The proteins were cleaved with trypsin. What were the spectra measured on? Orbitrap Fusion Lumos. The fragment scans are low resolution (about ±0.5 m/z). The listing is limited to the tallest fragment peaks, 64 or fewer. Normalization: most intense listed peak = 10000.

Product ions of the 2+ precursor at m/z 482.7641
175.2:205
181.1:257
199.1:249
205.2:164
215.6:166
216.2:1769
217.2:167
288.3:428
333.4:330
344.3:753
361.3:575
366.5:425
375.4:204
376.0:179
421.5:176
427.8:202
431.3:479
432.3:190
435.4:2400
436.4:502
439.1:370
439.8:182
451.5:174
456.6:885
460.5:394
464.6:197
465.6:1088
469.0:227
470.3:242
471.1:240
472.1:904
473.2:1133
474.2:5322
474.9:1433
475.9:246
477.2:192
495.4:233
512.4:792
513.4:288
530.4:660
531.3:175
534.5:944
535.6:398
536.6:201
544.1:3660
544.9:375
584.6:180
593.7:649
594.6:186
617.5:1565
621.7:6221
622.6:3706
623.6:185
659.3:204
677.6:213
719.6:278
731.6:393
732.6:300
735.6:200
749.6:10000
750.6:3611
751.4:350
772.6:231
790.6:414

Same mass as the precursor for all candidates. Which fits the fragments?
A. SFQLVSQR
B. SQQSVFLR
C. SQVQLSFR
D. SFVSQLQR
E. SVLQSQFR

Select B (SQQSVFLR). Counting the matched b and y ions gives 4 for A, 14 for B, 6 for C, 5 for D and 5 for E.

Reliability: 0.99
Explained peaks: 175.2: y1, 199.1: b2-NH3, 216.2: b2, 288.3: y2, 344.3: b3, 375.4: y6 2+, 431.3: b4, 432.3: b4 13C, 435.4: y3, 436.4: y3 13C, 474.2: p-H2O 2+, 512.4: b5-H2O, 530.4: b5, 531.3: b5 13C, 534.5: y4, 535.6: y4 13C, 621.7: y5, 677.6: b6, 731.6: y6-H2O, 749.6: y6, 750.6: y6 13C, 772.6: b7-H2O, 790.6: b7